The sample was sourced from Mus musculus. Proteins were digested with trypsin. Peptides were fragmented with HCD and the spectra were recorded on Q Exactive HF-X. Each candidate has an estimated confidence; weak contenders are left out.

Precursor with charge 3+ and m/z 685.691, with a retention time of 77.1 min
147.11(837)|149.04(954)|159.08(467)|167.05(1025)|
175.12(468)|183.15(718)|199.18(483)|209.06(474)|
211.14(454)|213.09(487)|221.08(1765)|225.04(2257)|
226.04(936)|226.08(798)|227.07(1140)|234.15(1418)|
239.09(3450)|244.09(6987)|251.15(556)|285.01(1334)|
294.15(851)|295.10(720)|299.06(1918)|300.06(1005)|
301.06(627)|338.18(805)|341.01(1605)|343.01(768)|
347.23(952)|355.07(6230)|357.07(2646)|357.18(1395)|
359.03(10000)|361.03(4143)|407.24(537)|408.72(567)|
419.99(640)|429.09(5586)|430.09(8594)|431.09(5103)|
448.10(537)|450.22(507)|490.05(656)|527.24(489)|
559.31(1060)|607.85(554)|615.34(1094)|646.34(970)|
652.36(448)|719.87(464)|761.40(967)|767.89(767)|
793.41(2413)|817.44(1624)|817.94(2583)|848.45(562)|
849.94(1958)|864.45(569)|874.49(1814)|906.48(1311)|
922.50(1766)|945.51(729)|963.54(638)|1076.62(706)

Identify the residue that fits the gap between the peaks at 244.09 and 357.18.
The distance between the peaks is 113.09, which fits the residue mass of leucine or isoleucine (L/I), 113.08.

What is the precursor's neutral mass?
2054.051 Da, the result of (m/z minus 1.00728) times 3.

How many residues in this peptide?
A total of 18 residues.

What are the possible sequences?
DQIIFM[+15.9949]VGRGYLSPDLSK (very high)

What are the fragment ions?
244.09: b2, 793.41: y14 2+, 849.94: y15 2+, 874.49: y16-CH4SO 2+, 922.50: y8, 234.15: y2, 357.18: b3, 906.48: y16 2+, 227.07: b2-NH3, 559.31: y5, 646.34: y6, 347.23: y3, 147.11: y1, 226.08: b2-H2O, 719.87: y13 2+

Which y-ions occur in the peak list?
y1, y2, y3, y5, y6, y8, y13, y14, y15 and y16.

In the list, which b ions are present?
b2 and b3.